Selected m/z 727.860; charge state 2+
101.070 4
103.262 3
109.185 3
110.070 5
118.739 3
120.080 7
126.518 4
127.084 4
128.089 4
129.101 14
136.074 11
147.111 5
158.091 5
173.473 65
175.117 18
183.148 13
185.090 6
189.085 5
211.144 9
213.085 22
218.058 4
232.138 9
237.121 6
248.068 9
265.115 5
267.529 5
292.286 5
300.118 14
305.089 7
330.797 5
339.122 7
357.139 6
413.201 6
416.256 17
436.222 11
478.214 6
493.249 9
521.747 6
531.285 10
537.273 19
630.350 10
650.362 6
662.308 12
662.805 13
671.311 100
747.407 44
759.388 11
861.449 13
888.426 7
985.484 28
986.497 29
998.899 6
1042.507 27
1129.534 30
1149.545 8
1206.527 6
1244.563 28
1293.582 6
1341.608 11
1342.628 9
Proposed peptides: {"IPDSGPEEVDAAVR": "near certain"}
Modifications: none
Formula: C61H99N17O24
Bonds covered: 11 of 13
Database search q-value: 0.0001
Residues the ladder does not order: A11-V13
Fragment matches: 671.311 is y13++ | 1129.534 is y11 | 1244.563 is y12 | 985.484 is y9 | 1042.507 is y10 | 213.085 is internal-PD | 175.117 is y1 | 416.256 is y4 | 300.118 is internal-PDS | 183.148 is a2 | 662.805 is y13-NH3++ | 662.308 is y13-H2O++ | 759.388 is y7 | 1341.608 is y13 | 630.350 is y6 | 531.285 is y5 | 493.249 is y9++ | 211.144 is b2 | 888.426 is y8 | 185.090 is internal-PD-CO | 357.139 is internal-PDSG | 413.201 is b4 | 521.747 is y10++ | 158.091 is y1-NH3
Probably co-isolated: C(cam)SGC(cam)QNPITGFGR/2 at m/z 727.32, with 232.138 is y2 | 248.068 is b2 | 305.089 is b3 | 436.222 is y4 | 537.273 is y5 | 747.407 is y7 | 861.449 is y8 | 1293.582 is y12

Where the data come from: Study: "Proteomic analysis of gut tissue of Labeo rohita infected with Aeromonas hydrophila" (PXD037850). The biological material was derived from Labeo rohita. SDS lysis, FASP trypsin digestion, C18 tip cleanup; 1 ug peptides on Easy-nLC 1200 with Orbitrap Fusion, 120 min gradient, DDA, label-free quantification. The sample: material: intestine tissue; treatment: vehicle (PBS injection); time: 48 hours post infection. Proteolysis: trypsin. Acquisition details: instrument Orbitrap Fusion, fragmentation HCD.